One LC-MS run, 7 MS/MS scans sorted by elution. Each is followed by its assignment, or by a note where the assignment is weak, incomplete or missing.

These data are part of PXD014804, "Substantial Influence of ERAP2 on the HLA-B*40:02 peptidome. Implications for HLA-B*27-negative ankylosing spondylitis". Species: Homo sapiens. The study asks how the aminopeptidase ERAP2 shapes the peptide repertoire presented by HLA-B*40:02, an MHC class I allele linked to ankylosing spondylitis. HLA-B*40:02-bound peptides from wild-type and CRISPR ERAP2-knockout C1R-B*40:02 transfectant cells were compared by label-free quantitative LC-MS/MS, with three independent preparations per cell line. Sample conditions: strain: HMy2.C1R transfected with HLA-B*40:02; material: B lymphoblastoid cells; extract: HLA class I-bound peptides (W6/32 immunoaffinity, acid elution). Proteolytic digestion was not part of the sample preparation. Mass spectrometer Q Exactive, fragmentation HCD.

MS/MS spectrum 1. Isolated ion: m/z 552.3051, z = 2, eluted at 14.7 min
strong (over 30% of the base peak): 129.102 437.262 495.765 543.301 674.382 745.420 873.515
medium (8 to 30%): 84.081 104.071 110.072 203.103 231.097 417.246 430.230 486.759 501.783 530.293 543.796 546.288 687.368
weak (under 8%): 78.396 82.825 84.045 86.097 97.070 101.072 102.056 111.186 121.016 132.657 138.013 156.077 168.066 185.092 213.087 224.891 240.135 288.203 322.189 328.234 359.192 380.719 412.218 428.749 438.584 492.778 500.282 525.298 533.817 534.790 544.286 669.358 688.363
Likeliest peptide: TEKAKEERL 99%
Precursor mass error: -2.3 ppm | Stretches of unproven order: none
Labelled peaks:
| m/z | ion |
|---|---|
| 437.262 | y7^2 |
| 745.420 | y6 |
| 674.382 | y5 |
| 543.301 | parent-H2O^2 |
| 873.515 | y7 |
| 417.246 | y3 |
| 546.288 | y4 |
| 231.097 | b2 |
| 430.230 | b4 |
| 203.103 | a2 |
| 543.796 | parent-NH3^2 |
| 84.081 | K-NH3 immonium |
| 486.759 | b8^2 |
| 501.783 | y8^2 |
| 687.368 | b6 |
| 288.203 | y2 |
| 428.749 | y7-NH3^2 |
| 492.778 | y8-H2O^2 |
| 359.192 | b3 |
| 84.045 | E-H2O immonium |
| 669.358 | b6-H2O |
| 86.097 | L/I immonium |
| 412.218 | b4-H2O |
| 213.087 | b2-H2O |
| 102.056 | E immonium |
| 328.234 | int(KAK) |

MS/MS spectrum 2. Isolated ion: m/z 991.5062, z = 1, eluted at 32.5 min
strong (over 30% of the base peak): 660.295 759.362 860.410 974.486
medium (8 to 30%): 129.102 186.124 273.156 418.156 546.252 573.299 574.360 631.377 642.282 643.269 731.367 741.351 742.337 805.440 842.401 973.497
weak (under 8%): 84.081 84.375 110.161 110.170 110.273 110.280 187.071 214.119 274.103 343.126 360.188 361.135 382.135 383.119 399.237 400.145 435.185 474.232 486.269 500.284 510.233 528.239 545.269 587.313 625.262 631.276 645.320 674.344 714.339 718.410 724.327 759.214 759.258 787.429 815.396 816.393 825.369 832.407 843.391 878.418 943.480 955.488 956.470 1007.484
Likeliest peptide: GESSGKNVTL 99%
Precursor mass error: +0.7 ppm | Stretches of unproven order: G1-E2
Labelled peaks:
| m/z | ion |
|---|---|
| 759.362 | b8 |
| 660.295 | b7 |
| 860.410 | b9 |
| 974.486 | parent-NH3 |
| 546.252 | b6 |
| 731.367 | a8 |
| 742.337 | b8-NH3 |
| 973.497 | parent-H2O |
| 805.440 | y8 |
| 186.124 | int(GK) |
| 642.282 | b7-H2O |
| 643.269 | b7-NH3 |
| 741.351 | b8-H2O |
| 418.156 | b5 |
| 273.156 | int(SGK) |
| 631.377 | y6 |
| 842.401 | b9-H2O |
| 574.360 | y5 |
| 718.410 | y7 |
| 843.391 | b9-NH3 |
| 360.188 | int(SSGK) |
| 400.145 | b5-H2O |
| 84.081 | K-NH3 immonium |
| 528.239 | b6-H2O |
| 399.237 | int(GKNV) |
| 361.135 | b4 |
| 214.119 | int(NV) |
| 274.103 | b3 |
| 187.071 | b2 |
| 787.429 | y8-H2O |

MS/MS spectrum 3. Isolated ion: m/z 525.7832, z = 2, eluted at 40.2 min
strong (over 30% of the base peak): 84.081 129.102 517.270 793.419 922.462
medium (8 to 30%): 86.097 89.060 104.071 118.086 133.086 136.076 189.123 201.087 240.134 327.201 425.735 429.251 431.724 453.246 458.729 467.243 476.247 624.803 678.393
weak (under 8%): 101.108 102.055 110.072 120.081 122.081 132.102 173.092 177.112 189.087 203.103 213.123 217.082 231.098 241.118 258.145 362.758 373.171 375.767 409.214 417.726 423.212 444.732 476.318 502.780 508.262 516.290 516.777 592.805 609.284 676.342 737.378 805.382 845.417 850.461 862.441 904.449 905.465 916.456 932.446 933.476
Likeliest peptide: KEDGRLYAV 99%
Precursor mass error: +1.2 ppm | Stretches of unproven order: G4-Y7
Labelled peaks:
| m/z | ion |
|---|---|
| 84.081 | K-NH3 immonium |
| 922.462 | y8 |
| 517.270 | parent-NH3^2 |
| 793.419 | y7 |
| 678.393 | y6 |
| 467.243 | b8^2 |
| 86.097 | L/I immonium |
| 240.134 | b2-H2O |
| 118.086 | y1 |
| 431.724 | b7^2 |
| 189.123 | y2 |
| 136.076 | Y immonium |
| 458.729 | b8-NH3^2 |
| 516.777 | parent-H2O^2 |
| 101.108 | a1 |
| 933.476 | b8 |
| 423.212 | b7-NH3^2 |
| 241.118 | b2-NH3 |
| 904.449 | y8-H2O |
| 373.171 | b3 |
| 862.441 | b7 |
| 258.145 | b2 |
| 845.417 | b7-NH3 |
| 102.055 | E immonium |
| 916.456 | b8-NH3 |

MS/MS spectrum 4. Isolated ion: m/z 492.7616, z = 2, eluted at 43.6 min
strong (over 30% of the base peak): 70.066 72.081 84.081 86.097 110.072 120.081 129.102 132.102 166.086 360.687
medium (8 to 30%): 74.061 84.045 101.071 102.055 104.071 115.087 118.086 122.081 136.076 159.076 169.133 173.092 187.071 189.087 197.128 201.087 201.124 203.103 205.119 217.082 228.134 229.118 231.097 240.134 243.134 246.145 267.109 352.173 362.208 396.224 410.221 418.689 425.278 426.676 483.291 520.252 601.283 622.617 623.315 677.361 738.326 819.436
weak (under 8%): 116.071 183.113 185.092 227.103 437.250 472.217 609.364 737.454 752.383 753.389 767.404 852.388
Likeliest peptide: KEHVEPVF 60%; else something unlisted 40%
Labelled peaks:
| m/z | ion |
|---|---|
| 72.081 | V immonium |
| 70.066 | P immonium |
| 166.086 | y1 |
| 360.687 | b6^2 |
| 120.081 | F immonium |
| 110.072 | H immonium |
| 84.081 | K-NH3 immonium |
| 623.315 | b5 |
| 819.436 | b7 |
| 102.055 | E immonium |
| 410.221 | b7^2 |
| 84.045 | E-H2O immonium |
| 352.173 | b6-NH3^2 |
| 240.134 | b2-H2O |
| 362.208 | y3 |

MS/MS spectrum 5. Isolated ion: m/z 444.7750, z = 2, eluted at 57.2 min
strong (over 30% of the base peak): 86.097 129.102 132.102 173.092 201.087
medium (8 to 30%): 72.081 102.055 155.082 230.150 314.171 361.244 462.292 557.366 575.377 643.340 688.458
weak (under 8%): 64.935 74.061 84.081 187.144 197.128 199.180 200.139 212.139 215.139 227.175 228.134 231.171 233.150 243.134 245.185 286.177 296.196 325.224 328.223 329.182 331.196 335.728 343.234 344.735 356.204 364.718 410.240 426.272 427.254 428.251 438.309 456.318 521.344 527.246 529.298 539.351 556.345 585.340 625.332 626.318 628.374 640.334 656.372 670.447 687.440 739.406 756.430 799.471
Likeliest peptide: AELLTKTL 99%
Precursor mass error: +3.0 ppm | Stretches of unproven order: A1-E2
Labelled peaks:
| m/z | ion |
|---|---|
| 86.097 | L/I immonium |
| 201.087 | b2 |
| 173.092 | a2 |
| 132.102 | y1 |
| 230.150 | int(TK) |
| 462.292 | y4 |
| 688.458 | y6 |
| 575.377 | y5 |
| 314.171 | b3 |
| 102.055 | E immonium |
| 557.366 | y5-H2O |
| 361.244 | y3 |
| 199.180 | int(LL-CO) |
| 215.139 | y2-H2O |
| 343.234 | y3-H2O |
| 233.150 | y2 |
| 84.081 | K-NH3 immonium |
| 227.175 | int(LL) |
| 456.318 | int(LLTK) |
| 212.139 | int(TK-H2O) |
| 328.223 | int(LLT) |
| 670.447 | y6-H2O |
| 74.061 | T immonium |
| 331.196 | int(TKT) |
| 335.728 | y6-H2O^2 |
| 286.177 | a3 |
| 243.134 | int(EL) |
| 427.254 | b4 |
| 344.735 | y6^2 |

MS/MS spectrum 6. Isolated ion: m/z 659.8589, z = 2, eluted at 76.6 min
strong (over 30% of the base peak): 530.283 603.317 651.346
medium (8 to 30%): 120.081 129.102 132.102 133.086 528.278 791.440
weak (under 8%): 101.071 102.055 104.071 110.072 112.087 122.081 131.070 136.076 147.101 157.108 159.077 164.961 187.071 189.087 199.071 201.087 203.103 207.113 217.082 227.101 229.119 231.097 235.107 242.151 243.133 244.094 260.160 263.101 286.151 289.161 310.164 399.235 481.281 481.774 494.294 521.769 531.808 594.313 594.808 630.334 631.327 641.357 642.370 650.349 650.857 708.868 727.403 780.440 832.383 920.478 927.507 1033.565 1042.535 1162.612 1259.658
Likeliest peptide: REIEIRFDQL 99%
Precursor mass error: -0.6 ppm | Stretches of unproven order: R6-D8
Labelled peaks:
| m/z | ion |
|---|---|
| 530.283 | b8^2 |
| 651.346 | parent-NH3^2 |
| 528.278 | b4 |
| 791.440 | y6 |
| 132.102 | y1 |
| 120.081 | F immonium |
| 641.357 | b5 |
| 521.769 | b8-NH3^2 |
| 399.235 | b3 |
| 594.313 | b9^2 |
| 1162.612 | y9 |
| 650.857 | parent-H2O^2 |
| 780.440 | b6-NH3 |
| 1033.565 | y8 |
| 243.133 | y2-NH3 |
| 1042.535 | b8-NH3 |
| 927.507 | b7-NH3 |
| 286.151 | b2 |
| 102.055 | E immonium |
| 101.071 | Q immonium |
| 263.101 | int(FD) |
| 260.160 | y2 |
| 112.087 | R-NH3 immonium |
| 244.094 | int(DQ) |
| 242.151 | y2-H2O |
| 920.478 | y7 |
| 235.107 | int(FD-CO) |

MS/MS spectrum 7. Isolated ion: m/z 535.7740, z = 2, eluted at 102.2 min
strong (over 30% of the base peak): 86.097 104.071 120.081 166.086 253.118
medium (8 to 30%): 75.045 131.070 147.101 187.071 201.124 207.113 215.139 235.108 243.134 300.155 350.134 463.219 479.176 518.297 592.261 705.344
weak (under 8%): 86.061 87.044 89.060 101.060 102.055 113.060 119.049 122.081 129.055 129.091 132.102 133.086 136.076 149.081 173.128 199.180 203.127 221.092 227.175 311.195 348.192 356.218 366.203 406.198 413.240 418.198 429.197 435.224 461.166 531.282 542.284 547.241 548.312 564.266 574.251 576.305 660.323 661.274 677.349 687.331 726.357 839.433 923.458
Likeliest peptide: IEYGEILSF 99%
Precursor mass error: +0.3 ppm | Stretches of unproven order: I1-E2
Labelled peaks:
| m/z | ion |
|---|---|
| 86.097 | L/I immonium |
| 166.086 | y1 |
| 253.118 | y2 |
| 120.081 | F immonium |
| 592.261 | b5 |
| 243.134 | b2 |
| 705.344 | b6 |
| 350.134 | int(EYG) |
| 215.139 | a2 |
| 463.219 | b4 |
| 300.155 | int(GEI) |
| 201.124 | int(LS) |
| 235.108 | y2-H2O |
| 479.176 | int(EYGE) |
| 187.071 | int(GE) |
| 677.349 | a6 |
| 574.251 | b5-H2O |
| 136.076 | Y immonium |
| 227.175 | int(IL) |
| 564.266 | a5 |
| 435.224 | a4 |
| 687.331 | b6-H2O |
| 199.180 | int(IL-CO) |
| 413.240 | int(GEIL) |
| 356.218 | int(EIL) |
| 102.055 | E immonium |
| 348.192 | y3-H2O |
| 406.198 | b3 |
| 173.128 | int(LS-CO) |
| 221.092 | int(YG) |
| 366.203 | y3 |